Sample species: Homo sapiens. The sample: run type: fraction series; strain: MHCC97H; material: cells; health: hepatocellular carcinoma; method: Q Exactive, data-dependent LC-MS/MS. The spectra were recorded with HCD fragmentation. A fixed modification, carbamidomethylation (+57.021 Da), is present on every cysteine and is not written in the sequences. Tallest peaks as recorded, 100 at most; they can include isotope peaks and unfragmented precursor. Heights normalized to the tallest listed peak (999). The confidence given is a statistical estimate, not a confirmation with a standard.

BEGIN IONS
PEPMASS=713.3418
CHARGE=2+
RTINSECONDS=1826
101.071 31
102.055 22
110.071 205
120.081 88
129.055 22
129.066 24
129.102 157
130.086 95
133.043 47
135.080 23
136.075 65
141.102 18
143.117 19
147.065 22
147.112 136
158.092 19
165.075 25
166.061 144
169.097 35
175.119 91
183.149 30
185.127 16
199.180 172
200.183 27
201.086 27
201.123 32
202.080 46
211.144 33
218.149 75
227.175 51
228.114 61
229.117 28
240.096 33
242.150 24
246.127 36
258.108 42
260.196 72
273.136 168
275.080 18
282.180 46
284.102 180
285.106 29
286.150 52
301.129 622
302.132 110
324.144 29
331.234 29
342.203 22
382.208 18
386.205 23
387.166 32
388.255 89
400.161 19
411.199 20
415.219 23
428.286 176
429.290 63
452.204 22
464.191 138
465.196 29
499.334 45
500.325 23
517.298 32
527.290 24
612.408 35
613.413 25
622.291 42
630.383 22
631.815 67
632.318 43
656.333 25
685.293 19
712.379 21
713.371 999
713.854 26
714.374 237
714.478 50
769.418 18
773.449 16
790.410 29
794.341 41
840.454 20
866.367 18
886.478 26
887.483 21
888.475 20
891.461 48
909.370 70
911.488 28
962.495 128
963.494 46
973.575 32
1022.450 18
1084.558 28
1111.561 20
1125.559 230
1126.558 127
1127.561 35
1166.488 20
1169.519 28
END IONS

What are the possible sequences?
YHYATCLEGALK [very high]

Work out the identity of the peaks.
internal-GA-CO: 101.071
immonium E: 102.055
immonium H: 110.071
internal-GA: 129.066
y1-H2O: 129.102
y1-NH3: 130.086
immonium C(cam): 133.043
immonium Y: 136.075
y1: 147.112
internal-AL: 185.127
internal-EGA-H2O: 240.096
internal-GAL: 242.150
internal-EGA: 258.108
y2: 260.196
a2: 273.136
b2: 301.129
b2 isotope: 302.132
y3: 331.234
y4: 388.255
b3: 464.191
b3 isotope: 465.196
y5: 517.298
y6: 630.383
y11++: 631.815
y11++ isotope: 632.318
y7: 790.410
y8: 891.461
y9: 962.495
y9 isotope: 963.494
y10: 1125.559
y10 isotope: 1126.558
y10 2nd isotope: 1127.561
b10: 1166.488